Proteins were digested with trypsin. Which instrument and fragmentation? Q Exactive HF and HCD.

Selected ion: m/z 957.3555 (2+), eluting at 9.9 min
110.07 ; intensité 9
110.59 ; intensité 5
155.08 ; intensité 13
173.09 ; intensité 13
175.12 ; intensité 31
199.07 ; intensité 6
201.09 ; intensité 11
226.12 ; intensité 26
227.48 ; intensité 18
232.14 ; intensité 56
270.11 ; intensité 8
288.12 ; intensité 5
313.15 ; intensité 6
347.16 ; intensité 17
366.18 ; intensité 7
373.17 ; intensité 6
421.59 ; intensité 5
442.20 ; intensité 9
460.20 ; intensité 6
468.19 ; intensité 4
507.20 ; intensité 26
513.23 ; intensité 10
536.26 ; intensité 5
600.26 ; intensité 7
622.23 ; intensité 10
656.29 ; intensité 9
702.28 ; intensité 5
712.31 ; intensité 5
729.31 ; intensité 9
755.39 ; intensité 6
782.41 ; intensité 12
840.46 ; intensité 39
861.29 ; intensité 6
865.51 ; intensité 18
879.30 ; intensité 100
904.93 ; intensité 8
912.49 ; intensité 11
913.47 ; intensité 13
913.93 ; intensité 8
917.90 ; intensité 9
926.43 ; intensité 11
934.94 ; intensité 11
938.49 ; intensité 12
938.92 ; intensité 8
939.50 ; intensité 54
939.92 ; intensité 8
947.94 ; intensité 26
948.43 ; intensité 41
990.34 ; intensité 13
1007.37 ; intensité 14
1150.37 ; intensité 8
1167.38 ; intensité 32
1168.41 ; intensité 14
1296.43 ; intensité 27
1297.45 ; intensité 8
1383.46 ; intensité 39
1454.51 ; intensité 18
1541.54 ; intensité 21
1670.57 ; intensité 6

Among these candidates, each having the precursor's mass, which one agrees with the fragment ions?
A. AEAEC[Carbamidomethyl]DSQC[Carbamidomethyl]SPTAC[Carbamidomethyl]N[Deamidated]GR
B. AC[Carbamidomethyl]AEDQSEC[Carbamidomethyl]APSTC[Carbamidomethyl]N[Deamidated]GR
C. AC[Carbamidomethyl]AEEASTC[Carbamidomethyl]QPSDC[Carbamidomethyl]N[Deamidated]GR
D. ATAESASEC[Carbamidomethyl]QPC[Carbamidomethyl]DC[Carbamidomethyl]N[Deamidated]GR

ATAESASEC[Carbamidomethyl]QPC[Carbamidomethyl]DC[Carbamidomethyl]N[Deamidated]GR, labeled D.

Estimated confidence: very strong, 99%
Explained peaks: 879.30 -> y7, 232.14 -> y2, 1383.46 -> y11, 1167.38 -> y9, 175.12 -> y1, 1296.43 -> y10, 226.12 -> b3-H2O, 507.20 -> y4, 1541.54 -> y13, 1454.51 -> y12, 347.16 -> y3, 1007.37 -> y8, 990.34 -> y8-NH3, 173.09 -> b2, 155.08 -> b2-H2O, 201.09 -> internal AE, 513.23 -> b6-H2O, 622.23 -> y5, 442.20 -> b5-H2O, 729.31 -> b8-H2O, 1150.37 -> y9-NH3, 600.26 -> b7-H2O, 1670.57 -> y14, 861.29 -> y7-H2O, 373.17 -> b4, 460.20 -> b5